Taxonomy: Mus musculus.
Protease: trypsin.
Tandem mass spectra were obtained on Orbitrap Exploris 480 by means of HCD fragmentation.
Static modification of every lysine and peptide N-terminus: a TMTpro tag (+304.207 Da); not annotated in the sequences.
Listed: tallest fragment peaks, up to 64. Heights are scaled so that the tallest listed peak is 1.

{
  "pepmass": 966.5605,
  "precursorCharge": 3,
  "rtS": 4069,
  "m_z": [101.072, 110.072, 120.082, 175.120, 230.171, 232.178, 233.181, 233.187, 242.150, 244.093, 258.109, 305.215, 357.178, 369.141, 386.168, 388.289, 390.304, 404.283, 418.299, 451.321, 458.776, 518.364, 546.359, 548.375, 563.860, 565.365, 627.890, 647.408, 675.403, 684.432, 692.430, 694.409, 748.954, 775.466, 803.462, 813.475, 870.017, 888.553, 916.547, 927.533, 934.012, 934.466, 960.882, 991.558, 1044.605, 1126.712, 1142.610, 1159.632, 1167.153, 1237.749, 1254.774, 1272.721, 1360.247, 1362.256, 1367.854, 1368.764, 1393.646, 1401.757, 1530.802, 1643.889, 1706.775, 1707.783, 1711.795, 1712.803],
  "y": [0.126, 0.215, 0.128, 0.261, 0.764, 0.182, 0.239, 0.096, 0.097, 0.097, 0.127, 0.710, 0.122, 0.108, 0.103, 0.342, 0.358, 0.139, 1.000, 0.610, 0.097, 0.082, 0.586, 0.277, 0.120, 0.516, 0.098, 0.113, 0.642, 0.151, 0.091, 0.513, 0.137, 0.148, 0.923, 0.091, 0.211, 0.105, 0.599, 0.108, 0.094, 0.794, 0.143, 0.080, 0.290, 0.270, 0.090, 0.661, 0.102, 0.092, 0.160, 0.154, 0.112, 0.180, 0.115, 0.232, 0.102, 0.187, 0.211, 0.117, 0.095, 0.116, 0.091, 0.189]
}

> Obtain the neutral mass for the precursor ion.
Taking the proton mass 1.00728 off the m/z and then multiplying by 3 gives 2896.660 Da.

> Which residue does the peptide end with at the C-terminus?
It is lysine (K).

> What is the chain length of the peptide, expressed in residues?
It has 16 residues.

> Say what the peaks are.
451.321 y1, 565.365 y2, 694.409 y3, 1126.712 y4, 563.860 y4^2, 1254.774 y5, 627.890 y5^2, 1367.854 y6, 684.432 y6^2, 748.954 y7^2, 813.475 y8^2, 870.017 y9^2, 927.533 y10^2, 991.558 y11^2, 418.299 b1, 546.359 b2, 675.403 b3, 803.462 b4, 916.547 b5, 1044.605 b6, 1159.632 b7, 1272.721 b8, 1401.757 b9, 1530.802 b10, 1643.889 b11, 1167.153 b14^2, 1237.749 y5-NH3, 1142.610 b7-NH3, 390.304 a1, 518.364 a2, 647.408 a3, 775.466 a4, 888.553 a5, 960.882 prec-NH3^3, 242.150 QL internal, 244.093 QD internal, 258.109 QE internal, 357.178 LQD internal, 386.168 QEQ internal, 101.072 Imm-Q, 305.215 tag ion

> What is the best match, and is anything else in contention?
LQEQLQDLEELQKENK
Confidence: 0.99
Competing matches: none found

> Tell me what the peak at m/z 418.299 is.
m/z 418.299 corresponds to b1, i.e. the first residue (L), charge 1+.

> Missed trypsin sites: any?
Missed cleavages: 1; C-terminal to K13.

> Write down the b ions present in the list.
b1, b2, b3, b4, b5, b6, b7, b8, b9, b10, b11 and b14.